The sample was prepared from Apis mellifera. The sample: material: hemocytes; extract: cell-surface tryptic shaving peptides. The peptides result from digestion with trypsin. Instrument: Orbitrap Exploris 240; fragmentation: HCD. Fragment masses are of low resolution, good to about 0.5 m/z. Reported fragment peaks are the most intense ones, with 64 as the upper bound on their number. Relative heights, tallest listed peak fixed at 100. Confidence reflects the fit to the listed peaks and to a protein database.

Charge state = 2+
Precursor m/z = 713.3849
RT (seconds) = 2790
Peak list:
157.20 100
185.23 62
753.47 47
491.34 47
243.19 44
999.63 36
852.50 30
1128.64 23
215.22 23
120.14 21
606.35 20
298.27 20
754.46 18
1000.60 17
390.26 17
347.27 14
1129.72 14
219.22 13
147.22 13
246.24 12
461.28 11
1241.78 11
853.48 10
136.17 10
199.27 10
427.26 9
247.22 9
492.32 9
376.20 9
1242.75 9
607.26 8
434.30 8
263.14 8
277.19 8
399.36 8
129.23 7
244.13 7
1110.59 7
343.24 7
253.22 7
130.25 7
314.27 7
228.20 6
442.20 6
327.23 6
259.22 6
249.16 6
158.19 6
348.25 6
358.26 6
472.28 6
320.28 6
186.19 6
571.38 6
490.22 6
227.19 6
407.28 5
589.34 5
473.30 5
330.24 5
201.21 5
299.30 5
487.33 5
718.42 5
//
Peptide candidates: {"AIIEFVFDGSTVK": 0.99}
Modifications: none | Bond coverage: 11 of 12 | Source protein: Staphylococcal nuclease domain-containing protein 1 (LOC552259, A0A7M7R8D2) | Precursor neutral mass: 1424.755 Da | Stretches of unproven order: A1-I2
Ion assignments: {"147.22": "y1", "246.24": "y2", "347.27": "y3", "434.30": "y4", "491.34": "y5", "606.35": "y6", "753.47": "y7", "852.50": "y8", "999.63": "y9", "1128.64": "y10", "1241.78": "y11", "185.23": "b2", "298.27": "b3", "427.26": "b4", "129.23": "y1-H2O", "228.20": "y2-H2O", "330.24": "y3-NH3", "589.34": "y6-NH3", "1110.59": "y10-H2O", "157.20": "a2", "399.36": "a4", "120.14": "immonium F", "492.32": "y5 iso1", "607.26": "y6 iso1", "754.46": "y7 iso1", "853.48": "y8 iso1", "1000.60": "y9 iso1", "1129.72": "y10 iso1", "1242.75": "y11 iso1"}